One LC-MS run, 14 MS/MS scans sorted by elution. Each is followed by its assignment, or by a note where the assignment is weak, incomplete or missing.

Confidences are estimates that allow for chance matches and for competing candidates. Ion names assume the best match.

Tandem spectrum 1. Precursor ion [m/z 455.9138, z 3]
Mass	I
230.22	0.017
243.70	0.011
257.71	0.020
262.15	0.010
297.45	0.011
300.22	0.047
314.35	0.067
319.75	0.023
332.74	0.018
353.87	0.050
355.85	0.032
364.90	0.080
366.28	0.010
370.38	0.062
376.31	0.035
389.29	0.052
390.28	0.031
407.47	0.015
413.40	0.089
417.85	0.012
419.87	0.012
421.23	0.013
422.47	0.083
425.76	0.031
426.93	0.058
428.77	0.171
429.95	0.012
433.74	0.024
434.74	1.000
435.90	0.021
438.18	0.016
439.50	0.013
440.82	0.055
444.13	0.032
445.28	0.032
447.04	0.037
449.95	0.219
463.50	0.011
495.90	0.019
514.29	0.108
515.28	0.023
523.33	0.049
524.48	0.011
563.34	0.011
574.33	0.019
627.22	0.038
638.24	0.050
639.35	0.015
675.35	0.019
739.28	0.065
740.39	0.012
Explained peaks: 376.31 is y1 | 523.33 is y2 | 638.24 is y3 | 739.28 is y4 | 370.38 is y4(2+) | 426.93 is y5(2+) | 514.29 is b2 | 627.22 is b3 | 364.90 is b4(2+) | 422.47 is b5(2+) | 413.40 is b5-H2O(2+) | 449.95 is precursor-H2O(3+) | 515.28 is b2+i | 524.48 is y2+i | 639.35 is y3+i | 740.39 is y4+i
Candidates:
* [+229.1629]-M[+15.9949]HITDM[+15.9949]K[+229.1629], 0.98
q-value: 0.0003 | Protein's organism: Homo sapiens

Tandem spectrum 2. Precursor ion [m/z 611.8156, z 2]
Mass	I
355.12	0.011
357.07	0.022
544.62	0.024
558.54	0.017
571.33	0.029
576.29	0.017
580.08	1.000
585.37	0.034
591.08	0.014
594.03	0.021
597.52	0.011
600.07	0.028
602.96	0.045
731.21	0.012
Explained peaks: 571.33 is b3-NH3 | 602.96 is precursor-H2O(2+)
Candidates:
* [+229.1629]-LMNQM[+15.9949]NAR, 0.45
* [+229.1629]-LM[+15.9949]NQMNAR, 0.15
The peaks do not settle the modification site.

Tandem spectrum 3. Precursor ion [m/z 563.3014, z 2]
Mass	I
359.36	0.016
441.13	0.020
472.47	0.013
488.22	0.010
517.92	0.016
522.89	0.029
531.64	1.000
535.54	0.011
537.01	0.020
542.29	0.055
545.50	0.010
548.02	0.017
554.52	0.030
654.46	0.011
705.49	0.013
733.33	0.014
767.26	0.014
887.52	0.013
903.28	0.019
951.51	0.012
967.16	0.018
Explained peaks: 554.52 is precursor-H2O(2+)
Candidates:
* [+229.1629]-EIFNM[+15.9949]AR, 0.90
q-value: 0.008 | Protein's organism: Homo sapiens

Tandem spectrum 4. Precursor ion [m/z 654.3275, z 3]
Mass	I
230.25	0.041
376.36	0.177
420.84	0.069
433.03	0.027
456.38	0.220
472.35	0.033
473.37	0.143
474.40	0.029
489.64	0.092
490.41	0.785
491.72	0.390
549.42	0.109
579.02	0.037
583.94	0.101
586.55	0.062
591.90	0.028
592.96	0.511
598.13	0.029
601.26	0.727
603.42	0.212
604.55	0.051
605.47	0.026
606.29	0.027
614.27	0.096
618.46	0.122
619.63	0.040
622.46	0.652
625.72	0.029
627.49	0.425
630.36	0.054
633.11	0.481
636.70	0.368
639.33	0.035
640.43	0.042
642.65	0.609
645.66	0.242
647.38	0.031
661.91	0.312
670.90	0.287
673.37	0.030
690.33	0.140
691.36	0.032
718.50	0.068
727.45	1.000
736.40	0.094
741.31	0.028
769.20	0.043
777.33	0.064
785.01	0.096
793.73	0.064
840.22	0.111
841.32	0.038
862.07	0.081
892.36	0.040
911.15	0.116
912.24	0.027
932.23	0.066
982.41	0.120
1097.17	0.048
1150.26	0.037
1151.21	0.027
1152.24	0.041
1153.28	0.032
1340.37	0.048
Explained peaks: 376.36 is y1 | 603.42 is y3 | 690.33 is y4 | 777.33 is y5 | 606.29 is b3 | 769.20 is b4 | 840.22 is b5 | 456.38 is b6(2+) | 982.41 is b7 | 491.72 is b7(2+) | 549.42 is b8(2+) | 592.96 is b9(2+) | 636.70 is b10(2+) | 472.35 is y2-H2O | 673.37 is y4-NH3 | 583.94 is b9-H2O(2+) | 627.49 is b10-H2O(2+) | 670.90 is b11-H2O(2+) | 741.31 is a4 | 473.37 is y2-NH3 or b2-H2O | 490.41 is y2 or y7(2+) | 604.55 is y3+i | 691.36 is y4+i | 841.32 is b5+i
Candidates:
* [+229.1629]-TC[+57.0215]DYAAADSSSLNK[+229.1629], 0.99
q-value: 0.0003 | Protein's organism: Homo sapiens

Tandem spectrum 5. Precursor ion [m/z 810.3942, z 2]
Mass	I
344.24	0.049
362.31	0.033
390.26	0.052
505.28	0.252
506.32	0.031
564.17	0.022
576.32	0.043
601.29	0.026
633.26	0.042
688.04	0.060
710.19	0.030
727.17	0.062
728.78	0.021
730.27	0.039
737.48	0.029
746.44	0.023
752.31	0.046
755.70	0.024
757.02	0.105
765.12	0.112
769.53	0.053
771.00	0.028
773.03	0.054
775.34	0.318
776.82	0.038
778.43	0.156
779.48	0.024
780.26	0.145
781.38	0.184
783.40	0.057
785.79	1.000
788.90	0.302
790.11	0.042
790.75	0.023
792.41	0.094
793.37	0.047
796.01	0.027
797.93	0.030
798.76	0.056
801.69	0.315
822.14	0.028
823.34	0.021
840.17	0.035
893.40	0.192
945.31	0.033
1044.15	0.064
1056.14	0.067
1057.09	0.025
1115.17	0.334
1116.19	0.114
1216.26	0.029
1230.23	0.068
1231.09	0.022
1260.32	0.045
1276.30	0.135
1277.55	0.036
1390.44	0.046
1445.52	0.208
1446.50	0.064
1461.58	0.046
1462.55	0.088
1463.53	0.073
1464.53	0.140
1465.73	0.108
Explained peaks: 1276.30 is y10 | 344.24 is b1 | 945.31 is b6 | 1445.52 is b10 | 780.26 is b5-H2O | 781.38 is b5-NH3 | 801.69 is precursor-H2O(2+) | 1446.50 is b10+i
Candidates:
* [+229.1629]-NPNNEFWEANR, 0.90
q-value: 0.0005

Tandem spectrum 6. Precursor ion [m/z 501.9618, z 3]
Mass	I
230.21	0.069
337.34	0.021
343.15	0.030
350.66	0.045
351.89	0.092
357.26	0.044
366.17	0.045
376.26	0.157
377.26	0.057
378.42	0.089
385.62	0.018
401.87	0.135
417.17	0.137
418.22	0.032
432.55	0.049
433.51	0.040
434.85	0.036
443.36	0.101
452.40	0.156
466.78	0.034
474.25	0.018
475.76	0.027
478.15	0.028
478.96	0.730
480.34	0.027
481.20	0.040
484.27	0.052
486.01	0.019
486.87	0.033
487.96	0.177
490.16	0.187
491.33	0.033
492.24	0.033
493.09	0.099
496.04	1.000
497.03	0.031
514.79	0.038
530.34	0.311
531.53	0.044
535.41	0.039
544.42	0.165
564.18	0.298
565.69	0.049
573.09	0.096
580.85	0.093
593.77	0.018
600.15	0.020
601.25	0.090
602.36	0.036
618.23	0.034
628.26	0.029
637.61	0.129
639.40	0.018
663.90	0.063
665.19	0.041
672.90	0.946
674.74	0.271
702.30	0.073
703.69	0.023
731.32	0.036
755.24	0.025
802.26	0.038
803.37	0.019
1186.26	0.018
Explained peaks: 417.17 is y3 | 530.34 is y4 | 601.25 is y5 | 702.30 is y6 | 351.89 is y6(2+) | 618.23 is b4 | 731.32 is b5 | 802.26 is b6 | 401.87 is b6(2+) | 452.40 is b7(2+) | 487.96 is b8(2+) | 544.42 is b9(2+) | 378.42 is y7-H2O(2+) | 443.36 is b7-H2O(2+) | 478.96 is b8-H2O(2+) | 535.41 is b9-H2O(2+) | 376.26 is a2 | 496.04 is precursor-H2O(3+) | 418.22 is y3+i | 531.53 is y4+i | 602.36 is y5+i | 803.37 is b6+i
Candidates:
* [+229.1629]-SSLTLATAINQR, 0.99
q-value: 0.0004 | Protein's organism: Homo sapiens

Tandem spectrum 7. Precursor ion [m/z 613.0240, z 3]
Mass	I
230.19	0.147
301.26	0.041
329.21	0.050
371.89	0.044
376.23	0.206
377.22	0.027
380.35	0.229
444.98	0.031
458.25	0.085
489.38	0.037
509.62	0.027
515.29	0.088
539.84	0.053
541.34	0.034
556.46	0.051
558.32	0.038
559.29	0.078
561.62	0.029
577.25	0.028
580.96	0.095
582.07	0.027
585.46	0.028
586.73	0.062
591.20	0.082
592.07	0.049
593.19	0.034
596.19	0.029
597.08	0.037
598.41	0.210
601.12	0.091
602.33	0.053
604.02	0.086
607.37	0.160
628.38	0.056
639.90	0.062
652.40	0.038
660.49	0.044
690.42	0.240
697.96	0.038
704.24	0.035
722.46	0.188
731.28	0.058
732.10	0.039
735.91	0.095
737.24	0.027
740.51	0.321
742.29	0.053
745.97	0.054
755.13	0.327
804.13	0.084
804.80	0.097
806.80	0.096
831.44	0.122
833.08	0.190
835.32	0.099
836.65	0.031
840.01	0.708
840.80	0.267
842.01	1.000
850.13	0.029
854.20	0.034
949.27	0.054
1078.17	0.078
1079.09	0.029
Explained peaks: 376.23 is y1 | 380.35 is y4(2+) | 444.98 is y5(2+) | 558.32 is y7(2+) | 639.90 is y8(2+) | 690.42 is y9(2+) | 755.13 is y10(2+) | 329.21 is b1 | 458.25 is b2 | 559.29 is b3 | 835.32 is b5 | 539.84 is b7(2+) | 515.29 is y2-NH3 | 628.38 is y3-NH3 | 541.34 is b3-H2O | 301.26 is a1 | 722.46 is b4 or b10-H2O(2+) | 607.37 is precursor-H2O(3+) | 377.22 is y1+i
Candidates:
* [+229.1629]-VETYLNENLRK[+229.1629], 0.99
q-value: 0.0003 | Protein's organism: Homo sapiens

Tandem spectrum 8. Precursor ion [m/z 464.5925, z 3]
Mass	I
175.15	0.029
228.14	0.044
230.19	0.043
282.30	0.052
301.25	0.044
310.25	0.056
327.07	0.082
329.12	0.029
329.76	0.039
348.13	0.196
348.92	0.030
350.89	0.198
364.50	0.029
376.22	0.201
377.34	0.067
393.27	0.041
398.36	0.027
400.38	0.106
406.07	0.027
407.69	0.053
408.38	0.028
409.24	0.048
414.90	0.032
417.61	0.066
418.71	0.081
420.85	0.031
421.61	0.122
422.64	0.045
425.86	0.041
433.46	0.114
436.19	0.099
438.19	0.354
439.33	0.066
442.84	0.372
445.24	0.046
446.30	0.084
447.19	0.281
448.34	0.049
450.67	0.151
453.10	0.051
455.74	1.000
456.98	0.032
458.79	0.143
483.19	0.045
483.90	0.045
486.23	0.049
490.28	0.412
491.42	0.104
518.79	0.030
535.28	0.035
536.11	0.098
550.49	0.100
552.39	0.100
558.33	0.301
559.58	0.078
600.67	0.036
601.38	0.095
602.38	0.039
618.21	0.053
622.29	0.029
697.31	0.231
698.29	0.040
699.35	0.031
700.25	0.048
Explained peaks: 175.15 is y1 | 550.49 is y4 | 697.31 is y5 | 445.24 is b3 | 558.33 is b4 | 348.13 is b5(2+) | 536.11 is b8(2+) | 458.79 is precursor-H2O(3+) | 698.29 is y5+i
Candidates:
* [+229.1629]-GSALHFEVFR, 0.98
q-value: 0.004 | Protein's organism: Homo sapiens

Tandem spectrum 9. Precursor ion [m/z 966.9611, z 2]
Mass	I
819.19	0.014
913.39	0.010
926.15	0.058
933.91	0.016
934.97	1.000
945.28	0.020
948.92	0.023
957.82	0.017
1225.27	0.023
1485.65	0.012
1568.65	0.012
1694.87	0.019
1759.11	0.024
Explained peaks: 1568.65 is b11-H2O
Candidates:
* [+229.1629]-AM[+15.9949]FINYEQVNMGDR, 0.90
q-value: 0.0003 | Protein's organism: Homo sapiens

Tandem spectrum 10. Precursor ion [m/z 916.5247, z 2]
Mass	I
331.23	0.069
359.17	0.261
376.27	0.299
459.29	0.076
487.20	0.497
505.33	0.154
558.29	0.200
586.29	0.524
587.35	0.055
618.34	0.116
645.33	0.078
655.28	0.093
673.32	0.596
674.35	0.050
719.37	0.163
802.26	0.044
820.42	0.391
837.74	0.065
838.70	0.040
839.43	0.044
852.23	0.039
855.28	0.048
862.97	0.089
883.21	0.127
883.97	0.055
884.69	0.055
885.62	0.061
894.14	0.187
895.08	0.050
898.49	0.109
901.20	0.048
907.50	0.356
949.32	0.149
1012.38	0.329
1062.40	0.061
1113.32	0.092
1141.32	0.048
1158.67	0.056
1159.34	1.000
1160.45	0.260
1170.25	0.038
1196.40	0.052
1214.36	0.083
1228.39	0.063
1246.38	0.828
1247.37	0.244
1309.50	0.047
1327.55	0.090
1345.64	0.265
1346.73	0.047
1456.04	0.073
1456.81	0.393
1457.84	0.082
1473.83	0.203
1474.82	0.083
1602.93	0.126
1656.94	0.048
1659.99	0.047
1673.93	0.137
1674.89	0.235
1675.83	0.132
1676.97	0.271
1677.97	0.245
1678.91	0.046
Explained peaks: 376.27 is y1 | 505.33 is y2 | 618.34 is y3 | 719.37 is y4 | 820.42 is y5 | 949.32 is y6 | 1062.40 is y7 | 1159.34 is y8 | 1246.38 is y9 | 1345.64 is y10 | 1473.83 is y11 | 359.17 is b1 | 487.20 is b2 | 586.29 is b3 | 673.32 is b4 | 883.21 is b6 | 1012.38 is b7 | 1113.32 is b8 | 1214.36 is b9 | 1327.55 is b10 | 1456.81 is b11 | 655.28 is b4-H2O | 1196.40 is b9-H2O | 1309.50 is b10-H2O | 331.23 is a1 | 459.29 is a2 | 558.29 is a3 | 645.33 is a4 | 907.50 is precursor-H2O(2+) | 587.35 is b3+i | 674.35 is b4+i | 1160.45 is y8+i | 1247.37 is y9+i | 1346.73 is y10+i | 1457.84 is b11+i | 1474.82 is y11+i
Candidates:
* [+229.1629]-EQVSPLETTLEK[+229.1629], 0.99
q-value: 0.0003 | Protein's organism: Homo sapiens

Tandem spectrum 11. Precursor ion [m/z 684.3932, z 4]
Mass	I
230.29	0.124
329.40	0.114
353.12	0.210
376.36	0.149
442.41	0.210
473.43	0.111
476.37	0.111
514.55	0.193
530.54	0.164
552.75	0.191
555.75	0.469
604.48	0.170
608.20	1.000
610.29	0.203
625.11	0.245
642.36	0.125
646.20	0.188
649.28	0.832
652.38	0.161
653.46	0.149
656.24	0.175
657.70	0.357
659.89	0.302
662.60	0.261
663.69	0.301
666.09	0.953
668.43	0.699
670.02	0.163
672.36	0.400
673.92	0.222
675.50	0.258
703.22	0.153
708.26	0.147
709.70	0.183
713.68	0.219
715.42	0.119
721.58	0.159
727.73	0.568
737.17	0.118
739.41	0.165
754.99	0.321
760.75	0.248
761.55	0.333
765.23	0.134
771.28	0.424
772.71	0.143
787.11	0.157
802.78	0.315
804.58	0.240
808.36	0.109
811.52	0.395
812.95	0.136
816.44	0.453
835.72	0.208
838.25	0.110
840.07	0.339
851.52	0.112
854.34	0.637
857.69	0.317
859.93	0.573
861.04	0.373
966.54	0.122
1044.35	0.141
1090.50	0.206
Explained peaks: 608.20 is y10(2+) | 1090.50 is y17(2+) | 727.73 is y17(3+) | 765.23 is y18(3+) | 802.78 is y19(3+) | 329.40 is b1 | 442.41 is b2 | 652.38 is b4 | 739.41 is b5 | 646.20 is b8(2+) | 804.58 is b11(2+) | 854.34 is b19(3+)
Candidates:
* [+229.1629]-VIIPSPPK[+229.1629]DDSPQLSEELRR, 0.99
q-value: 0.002 | Protein's organism: Homo sapiens

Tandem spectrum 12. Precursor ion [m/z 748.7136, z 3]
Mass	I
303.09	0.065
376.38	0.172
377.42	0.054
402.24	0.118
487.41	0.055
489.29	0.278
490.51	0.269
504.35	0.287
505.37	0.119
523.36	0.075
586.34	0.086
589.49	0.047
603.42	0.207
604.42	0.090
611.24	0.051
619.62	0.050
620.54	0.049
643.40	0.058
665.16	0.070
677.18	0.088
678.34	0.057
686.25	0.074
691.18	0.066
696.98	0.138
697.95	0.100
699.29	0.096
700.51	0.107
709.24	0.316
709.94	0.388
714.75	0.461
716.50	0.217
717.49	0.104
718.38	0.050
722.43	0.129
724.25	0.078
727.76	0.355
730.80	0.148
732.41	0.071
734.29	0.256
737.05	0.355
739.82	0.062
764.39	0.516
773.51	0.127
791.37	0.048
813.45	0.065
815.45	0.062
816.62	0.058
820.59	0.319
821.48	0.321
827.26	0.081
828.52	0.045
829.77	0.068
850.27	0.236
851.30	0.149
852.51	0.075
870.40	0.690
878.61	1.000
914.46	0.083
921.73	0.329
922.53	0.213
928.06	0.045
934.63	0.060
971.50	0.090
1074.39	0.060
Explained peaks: 376.38 is y1 | 589.49 is y3 | 709.24 is y10(2+) | 773.51 is y11(2+) | 878.61 is y13(2+) | 971.50 is y15(2+) | 303.09 is b2 | 402.24 is b3 | 489.29 is b4 | 586.34 is b5 | 699.29 is b6 | 691.18 is b12(2+) | 764.39 is b13(2+) | 828.52 is b14(2+) | 700.51 is y4-NH3 or y10-H2O(2+) | 377.42 is y1+i
Candidates:
* [+42.0106]-MEVSPLQPVNENM[+15.9949]QVNK[+229.1629], 0.99
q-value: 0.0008 | Protein's organism: Homo sapiens

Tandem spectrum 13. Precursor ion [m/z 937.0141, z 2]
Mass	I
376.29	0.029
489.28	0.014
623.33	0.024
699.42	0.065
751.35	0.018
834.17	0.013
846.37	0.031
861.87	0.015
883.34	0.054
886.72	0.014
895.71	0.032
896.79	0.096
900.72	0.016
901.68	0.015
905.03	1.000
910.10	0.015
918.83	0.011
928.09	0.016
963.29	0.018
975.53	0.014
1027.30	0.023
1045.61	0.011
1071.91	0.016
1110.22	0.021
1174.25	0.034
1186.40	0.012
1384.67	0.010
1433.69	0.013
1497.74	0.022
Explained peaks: 376.29 is y1 | 489.28 is y2 | 699.42 is y4 | 846.37 is y5 | 623.33 is b3 | 1027.30 is b6 | 1174.25 is b7 | 1384.67 is b9 | 1497.74 is b10
Candidates:
* [+229.1629]-TYEQM[+15.9949]EFPLLK[+229.1629], 0.90
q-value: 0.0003 | Protein's organism: Homo sapiens

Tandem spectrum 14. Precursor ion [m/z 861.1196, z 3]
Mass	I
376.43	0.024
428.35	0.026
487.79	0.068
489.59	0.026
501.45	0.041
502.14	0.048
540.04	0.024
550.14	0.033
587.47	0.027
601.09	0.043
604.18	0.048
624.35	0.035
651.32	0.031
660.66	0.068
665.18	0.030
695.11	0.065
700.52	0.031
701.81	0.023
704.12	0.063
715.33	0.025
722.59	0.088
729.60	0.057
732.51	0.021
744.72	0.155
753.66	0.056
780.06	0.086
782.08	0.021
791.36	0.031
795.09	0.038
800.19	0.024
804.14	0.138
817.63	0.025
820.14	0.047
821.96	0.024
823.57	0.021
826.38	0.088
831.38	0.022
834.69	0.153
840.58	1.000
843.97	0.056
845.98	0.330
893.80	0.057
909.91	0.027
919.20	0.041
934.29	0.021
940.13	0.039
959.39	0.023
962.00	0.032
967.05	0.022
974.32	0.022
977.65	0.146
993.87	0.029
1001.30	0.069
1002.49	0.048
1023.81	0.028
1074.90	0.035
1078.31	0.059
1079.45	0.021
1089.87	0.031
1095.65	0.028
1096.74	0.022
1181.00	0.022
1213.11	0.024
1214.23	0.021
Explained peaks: 587.47 is b1 | 700.52 is b2 | 843.97 is b11(2+)
Candidates:
* [+229.1629]-K[+229.1629]LPGFPTQDDEVMM[+15.9949]LTER, 0.55
* [+229.1629]-K[+229.1629]LPGFPTQDDEVM[+15.9949]MLTER, 0.35
The peaks do not settle the modification site.
Protein's organism: Homo sapiens

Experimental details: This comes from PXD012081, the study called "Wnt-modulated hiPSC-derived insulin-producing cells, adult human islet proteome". The biological source of the sample is Homo sapiens. Sample conditions: run type: fraction series; material: hiPSC-derived pancreatic endocrine cells and adult pancreatic islets (mixed in TMT pool); extract: basic pH reversed-phase peptide fraction. Protease for the digest: trypsin. MS2 spectra: CID, acquired on Orbitrap Fusion. MS2 resolution: low (0.5 m/z tolerance).